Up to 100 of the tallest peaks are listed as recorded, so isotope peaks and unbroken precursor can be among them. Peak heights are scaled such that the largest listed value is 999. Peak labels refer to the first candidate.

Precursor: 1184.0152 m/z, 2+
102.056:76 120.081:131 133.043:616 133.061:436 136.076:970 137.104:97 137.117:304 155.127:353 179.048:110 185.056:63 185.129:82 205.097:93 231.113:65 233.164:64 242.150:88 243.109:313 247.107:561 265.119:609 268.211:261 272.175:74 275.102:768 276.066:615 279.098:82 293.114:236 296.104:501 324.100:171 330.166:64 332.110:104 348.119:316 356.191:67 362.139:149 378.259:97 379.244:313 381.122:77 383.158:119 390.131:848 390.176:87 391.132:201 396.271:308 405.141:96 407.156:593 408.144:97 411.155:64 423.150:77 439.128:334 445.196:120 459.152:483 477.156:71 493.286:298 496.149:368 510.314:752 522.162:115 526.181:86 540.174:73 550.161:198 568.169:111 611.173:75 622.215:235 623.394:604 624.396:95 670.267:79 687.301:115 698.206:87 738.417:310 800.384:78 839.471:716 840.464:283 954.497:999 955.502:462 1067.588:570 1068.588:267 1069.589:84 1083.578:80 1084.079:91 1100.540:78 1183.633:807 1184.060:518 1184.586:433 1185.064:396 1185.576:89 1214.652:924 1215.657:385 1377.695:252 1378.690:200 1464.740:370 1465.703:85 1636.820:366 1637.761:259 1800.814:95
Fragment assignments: 155.13 -> y1, 268.21 -> y2, 396.27 -> y3, 510.31 -> y4, 623.39 -> y5, 738.42 -> y6, 839.47 -> y7, 954.50 -> y8, 1067.59 -> y9, 1214.65 -> y10, 1377.70 -> y11, 1464.74 -> y12, 1636.82 -> y14, 293.11 -> b2, 408.14 -> b3, 568.17 -> b4, 137.12 -> y1-18, 378.26 -> y3-18, 379.24 -> y3-17, 493.29 -> y4-17, 275.10 -> b2-18, 390.13 -> b3-18, 550.16 -> b4-18, 102.06 -> a1, 265.12 -> a2, 540.17 -> a4, 242.15 -> internal-QL, 243.11 -> internal-NQ, 276.07 -> internal-DC[Carbamidomethyl], 279.10 -> internal-YD, 296.10 -> internal-C[Carbamidomethyl]Y-28, 324.10 -> internal-C[Carbamidomethyl]Y, 330.17 -> internal-IDT, 332.11 -> internal-DTD, 356.19 -> internal-LNQ, 381.12 -> internal-C[Carbamidomethyl]YG, 423.15 -> internal-YGDS, 439.13 -> internal-YDC[Carbamidomethyl], 445.20 -> internal-IDTD, 496.15 -> internal-DC[Carbamidomethyl]YG, 120.08 -> imm(F), 133.04 -> imm(C(cam)), 136.08 -> imm(Y), 391.13 -> b3-18 M+1, 624.40 -> y5 M+1, 955.50 -> y8 M+1, 1068.59 -> y9 M+1, 1069.59 -> y9 M+2, 1215.66 -> y10 M+1, 1378.69 -> y11 M+1
Leading candidate: EYDC[Carbamidomethyl]YGDSYFIDTDLNQLK[Label:13C(6)15N(2)], very strong, 99%
PTMs: carbamidomethylation on C4 and a heavy SILAC label on K19 | Molecular formula: C98[13C]6H147N21[15N]2O38S | Monoisotopic mass: 2366.0140 Da | Precursor mass error: +0.8 ppm | Backbone bonds with an ion: 16 of 18 | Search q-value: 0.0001 | Protein match: DNA ligase 4 (LIG4, P49917) | Taxon: Homo sapiens | Residues the ladder does not order: E1-Y2, G6-D7

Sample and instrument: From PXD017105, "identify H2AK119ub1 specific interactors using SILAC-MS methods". organism=Homo sapiens. Sample conditions: strain: HEK293T; material: nuclear extract pull-down; extract: mononucleosome pull-down, in-gel digest; bait: H2AK119ub1 mononucleosome and unmodified H2A mononucleosome mixed. Proteolysis was carried out with trypsin. Tandem mass spectra were obtained on Q Exactive by means of HCD fragmentation.